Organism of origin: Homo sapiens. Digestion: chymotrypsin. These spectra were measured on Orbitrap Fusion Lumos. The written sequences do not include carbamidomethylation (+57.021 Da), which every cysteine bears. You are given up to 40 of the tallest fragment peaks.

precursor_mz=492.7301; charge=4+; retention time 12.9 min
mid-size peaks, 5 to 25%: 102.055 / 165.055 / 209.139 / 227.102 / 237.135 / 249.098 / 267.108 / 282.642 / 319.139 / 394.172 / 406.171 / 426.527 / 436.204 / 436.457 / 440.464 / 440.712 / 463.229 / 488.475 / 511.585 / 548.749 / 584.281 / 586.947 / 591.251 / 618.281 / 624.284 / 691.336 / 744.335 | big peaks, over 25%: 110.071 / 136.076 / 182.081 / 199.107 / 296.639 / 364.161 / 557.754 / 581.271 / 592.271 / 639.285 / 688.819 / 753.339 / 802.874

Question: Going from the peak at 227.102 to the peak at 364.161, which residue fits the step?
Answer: With a residue mass of 137.059, histidine (H) matches the gap of 137.059.

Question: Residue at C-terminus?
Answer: Tyrosine, written Y.

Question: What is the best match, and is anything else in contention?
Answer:
1. PEHVEVYERTHGQSHY (99%)

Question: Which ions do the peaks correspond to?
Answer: 102.055 is imm(E), 110.071 is imm(H), 136.076 is imm(Y), 182.081 is y(1), 199.107 is a(2), 209.139 is int(HV-CO), 227.102 is b(2), 237.135 is int(HV), 249.098 is int(EH-H2O), 267.108 is int(EH), 296.639 is b(5)++, 319.139 is y(2), 364.161 is b(3), 406.171 is y(3), 426.527 is y(10)+++, 436.204 is y(14)++++, 436.457 is y(14)++++ iso1, 463.229 is b(4), 488.475 is p-NH3++++, 548.749 is y(9)-H2O++, 557.754 is y(9)++, 581.271 is y(14)+++, 591.251 is y(5), 592.271 is b(5), 624.284 is y(15)+++, 639.285 is y(10)++, 688.819 is y(11)++, 691.336 is b(6), 744.335 is y(12)-H2O++, 753.339 is y(12)++, 802.874 is y(13)++